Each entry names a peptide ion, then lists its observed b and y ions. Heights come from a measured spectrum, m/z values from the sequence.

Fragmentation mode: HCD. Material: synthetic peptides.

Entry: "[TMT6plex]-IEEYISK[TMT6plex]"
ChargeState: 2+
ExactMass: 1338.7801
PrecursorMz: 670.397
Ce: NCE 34
mzs: [343.254, 376.276, 463.308, 472.297, 576.392, 601.339, 739.455, 764.403, 868.498, 877.487, 964.519, 997.540]
intensities: [75, 36, 81, 56, 48, 75, 57, 69, 46, 52, 21, 100]
label: ["b1+", "y1+", "y2+", "b2+", "y3+", "b3+", "y4+", "b4+", "y5+", "b5+", "b6+", "y6+"]

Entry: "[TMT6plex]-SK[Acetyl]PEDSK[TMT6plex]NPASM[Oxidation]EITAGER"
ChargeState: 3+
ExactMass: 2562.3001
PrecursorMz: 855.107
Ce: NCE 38
mzs: [175.119, 304.162, 317.202, 361.183, 432.220, 458.235, 487.308, 533.268, 584.361, 589.280, 636.864, 646.352, 693.885, 713.403, 742.411, 775.394, 777.930, 821.446, 828.430, 868.446, 894.964, 915.462, 959.485, 1009.462, 1016.027, 1039.007, 1124.060, 1177.552, 1195.102, 1386.763]
intensities: [60, 3, 33, 10, 17, 1, 78, 14, 2, 2, 26, 22, 74, 10, 10, 8, 21, 16, 100, 12, 4, 5, 6, 2, 2, 5, 2, 6, 3, 2]
label: ["y1+", "y2+", "b1+", "y3+", "y4+", "b6++", "b2+", "y5+", "b3+", "y11++", "b7++", "y6+", "b8++", "b4+", "b9++", "y7+", "b10++", "b11++", "b5+", "y14++", "b12++", "b6+", "b13++", "y9+", "b14++", "y17++", "y18++", "y11+", "b18++", "b8+"]

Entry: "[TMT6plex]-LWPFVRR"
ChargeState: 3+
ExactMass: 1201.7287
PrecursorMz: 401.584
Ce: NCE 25
mzs: [175.119, 215.648, 331.220, 337.708, 343.254, 430.288, 430.748, 514.816, 529.334, 577.357, 674.410, 773.455, 872.523]
intensities: [68, 10, 12, 36, 41, 15, 21, 51, 100, 22, 13, 16, 5]
label: ["y1+", "y3++", "y2+", "y5++", "b1+", "y3+", "y6++", "b6++", "b2+", "y4+", "y5+", "b4+", "b5+"]

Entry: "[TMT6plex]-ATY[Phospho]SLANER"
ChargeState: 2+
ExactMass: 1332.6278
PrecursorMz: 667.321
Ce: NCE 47
mzs: [175.119, 301.207, 304.162, 402.255, 418.204, 489.242, 602.326, 645.285, 689.358, 732.317, 845.401, 916.438, 932.387, 1030.481, 1033.435]
intensities: [100, 41, 17, 31, 14, 17, 7, 17, 8, 41, 15, 5, 2, 2, 3]
label: ["y1+", "b1+", "y2+", "b2+", "y3+", "y4+", "y5+", "b3+", "y6+", "b4+", "b5+", "b6+", "y7+", "b7+", "y8+"]